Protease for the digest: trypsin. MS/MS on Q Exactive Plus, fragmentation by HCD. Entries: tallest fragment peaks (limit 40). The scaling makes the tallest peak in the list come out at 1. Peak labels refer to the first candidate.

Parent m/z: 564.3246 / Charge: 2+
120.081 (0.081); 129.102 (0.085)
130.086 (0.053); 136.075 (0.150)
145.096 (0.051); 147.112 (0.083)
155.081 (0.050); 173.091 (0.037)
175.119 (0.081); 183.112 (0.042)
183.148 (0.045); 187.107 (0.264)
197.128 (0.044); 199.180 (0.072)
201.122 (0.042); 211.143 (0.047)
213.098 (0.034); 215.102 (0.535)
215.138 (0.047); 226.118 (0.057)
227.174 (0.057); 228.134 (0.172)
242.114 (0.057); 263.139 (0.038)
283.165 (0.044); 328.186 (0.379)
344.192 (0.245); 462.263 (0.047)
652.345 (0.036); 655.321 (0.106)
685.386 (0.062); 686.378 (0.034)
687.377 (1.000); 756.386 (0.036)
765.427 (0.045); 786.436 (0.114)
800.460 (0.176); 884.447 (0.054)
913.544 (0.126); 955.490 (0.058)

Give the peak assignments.
  175.119 y1 +R
  462.263 y4 +VTS
  687.377 y6 +PQ
  344.192 y6²⁺
  800.460 y7 +L
  913.544 y8 +L
  215.102 b2 +DV
  328.186 b3 +L
  187.107 a2
  183.112 internal VT-H2O
  183.148 internal LP-CO
  199.180 internal LL-CO
  201.122 internal VT
  211.143 internal LP
  226.118 internal PQ
  227.174 internal LL
  228.134 internal QV

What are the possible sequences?
DVLLPQVTSR (near certain)

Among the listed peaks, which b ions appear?
b2 and b3.